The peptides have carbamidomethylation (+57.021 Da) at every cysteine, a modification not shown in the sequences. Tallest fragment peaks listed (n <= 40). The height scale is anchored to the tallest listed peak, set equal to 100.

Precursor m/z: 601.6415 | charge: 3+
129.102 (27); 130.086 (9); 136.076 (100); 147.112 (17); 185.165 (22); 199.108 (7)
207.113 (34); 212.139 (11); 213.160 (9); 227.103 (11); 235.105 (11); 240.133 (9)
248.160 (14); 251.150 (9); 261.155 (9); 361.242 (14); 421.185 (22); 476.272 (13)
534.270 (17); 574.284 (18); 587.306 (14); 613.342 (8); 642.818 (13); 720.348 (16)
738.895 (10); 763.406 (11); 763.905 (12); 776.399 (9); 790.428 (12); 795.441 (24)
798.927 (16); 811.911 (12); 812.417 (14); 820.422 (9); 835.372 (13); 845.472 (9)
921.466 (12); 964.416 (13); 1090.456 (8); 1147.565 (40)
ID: (+43.01)-YAKLHPEMSNLDLTK, very high, 99%
PTMs: carbamylation on the N-terminus; Molecular formula: C79H127N21O25S; Theoretical neutral mass: 1801.9033 Da; Share of listed intensity explained: 54%; Backbone bonds with an ion: 10 of 14; Protein's organism: Homo sapiens; Order taken from the database: K3-L4, P6-E7, S9-L11
Marked peaks:
| m/z | ion |
|---|---|
| 147.112 | y1 |
| 248.160 | y2 |
| 361.242 | y3 |
| 476.272 | y4 |
| 790.428 | y7 |
| 921.466 | y8 |
| 1147.565 | y10 |
| 574.284 | y10^2 |
| 642.818 | y11^2 |
| 763.406 | y13^2 |
| 798.927 | y14^2 |
| 129.102 | y1-H2O |
| 130.086 | y1-NH3 |
| 199.108 | internal PE-CO |
| 227.103 | internal PE |
| 251.150 | internal LH |
| 136.076 | imm(Y) |
| 763.905 | y13^2 isotope |

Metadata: The material is from Homo sapiens. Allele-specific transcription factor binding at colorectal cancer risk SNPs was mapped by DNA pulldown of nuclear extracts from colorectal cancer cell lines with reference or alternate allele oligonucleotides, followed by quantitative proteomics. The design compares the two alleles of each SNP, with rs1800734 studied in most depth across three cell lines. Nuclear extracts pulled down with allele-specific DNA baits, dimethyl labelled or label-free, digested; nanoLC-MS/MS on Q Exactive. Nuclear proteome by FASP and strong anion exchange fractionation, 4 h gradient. The sample: strain: LoVo. Proteins were subjected to digestion with trypsin. Fragmentation mode: HCD.